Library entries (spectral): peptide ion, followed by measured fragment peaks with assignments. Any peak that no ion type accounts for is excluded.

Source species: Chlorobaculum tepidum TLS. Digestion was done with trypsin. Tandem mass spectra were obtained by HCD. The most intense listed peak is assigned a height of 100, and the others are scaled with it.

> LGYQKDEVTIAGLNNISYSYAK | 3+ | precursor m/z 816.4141
200.139 32 y2-H2O
201.124 48 y2-NH3
218.149 37 y2
334.177 43 b3
342.175 34 int. LNN
381.215 62 y3
509.250 75 b9-NH3++
631.310 53 y5
718.339 100 y6
831.431 48 y7
834.404 40 b7
945.468 57 y8
1016.509 53 b9-H2O
1034.511 66 b9
1042.498 45 y9-NH3
1059.510 86 y9
1229.617 68 y11
Est. probability: 0.90

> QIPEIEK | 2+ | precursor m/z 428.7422
214.155 86 a2
224.139 25 b2-H2O
225.123 7 b2-NH3
242.150 7 b2
258.145 21 y2-H2O
276.155 22 y2
299.167 3 y5-H2O++
308.171 54 y5++
340.187 34 int. IPE
389.241 37 y3
419.737 9 prec-H2O++
450.235 11 b4-H2O
469.229 24 int. PEIE
500.272 11 y4-H2O
518.282 25 y4
563.318 3 b5-H2O
597.322 5 y5-H2O
615.334 100 y5
Est. probability: 0.98

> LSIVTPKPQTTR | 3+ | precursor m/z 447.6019
183.112 5 b2-H2O
185.164 18 int. IV-CO
199.108 4 int. TP
201.123 41 b2
213.159 13 int. IV
226.118 3 int. PQ
226.155 30 int. PK
296.197 9 b3-H2O
300.191 7 int. SIV
301.666 7 y5++
314.207 5 b3
327.203 4 int. TPK
365.714 15 y6++
377.214 4 y3
414.240 26 y7++
464.764 30 y8++
505.292 5 y9-H2O++
505.795 6 y9-H2O++ isotope
514.298 5 y9++
570.839 4 y10++
585.298 6 y5-NH3
602.326 100 y5
605.350 4 y11-H2O++
614.356 8 y11++
730.420 10 y6
810.453 3 y7-NH3
827.473 68 y7
928.520 18 y8
1027.586 8 y9
Est. probability: 0.99

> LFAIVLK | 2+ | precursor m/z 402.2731
185.128 47 int. AI
185.164 18 int. IV-CO
213.159 12 int. IV
219.112 37 int. FA
233.164 100 a2
242.188 10 y2-H2O
260.196 66 y2
261.160 19 b2
284.197 76 int. AIV
332.197 56 b3
359.265 46 y3
431.265 15 int. FAIV
472.350 8 y4
543.386 46 y5
690.456 32 y6
Est. probability: 0.99